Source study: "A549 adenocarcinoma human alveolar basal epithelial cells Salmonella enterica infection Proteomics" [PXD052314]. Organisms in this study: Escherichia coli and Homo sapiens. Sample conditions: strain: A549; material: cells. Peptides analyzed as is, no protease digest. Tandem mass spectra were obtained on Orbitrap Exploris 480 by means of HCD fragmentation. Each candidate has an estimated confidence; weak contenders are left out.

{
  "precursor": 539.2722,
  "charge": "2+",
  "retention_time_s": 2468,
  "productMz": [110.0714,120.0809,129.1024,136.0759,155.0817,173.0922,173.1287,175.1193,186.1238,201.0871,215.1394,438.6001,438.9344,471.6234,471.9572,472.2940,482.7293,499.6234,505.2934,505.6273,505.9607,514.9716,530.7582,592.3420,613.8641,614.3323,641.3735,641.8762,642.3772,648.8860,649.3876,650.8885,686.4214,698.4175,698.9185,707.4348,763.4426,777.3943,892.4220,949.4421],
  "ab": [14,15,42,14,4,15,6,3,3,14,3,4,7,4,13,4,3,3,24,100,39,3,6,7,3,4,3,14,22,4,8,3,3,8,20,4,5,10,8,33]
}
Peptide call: KGDYYRYL (very high)
Formula: C51H72N12O14 | Calculated mass: 1076.5291 Da | Intensity explained: 15% | Cleavages seen: 4 of 7 | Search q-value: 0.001 | Order not shown by the fragments: Y5-L8
Annotated peaks:
mz,ion
949.4421,y7
136.0759,Y immonium
777.3943,y5
892.4220,y6
530.7582,precursor-NH3^2
614.3323,y4
186.1238,b2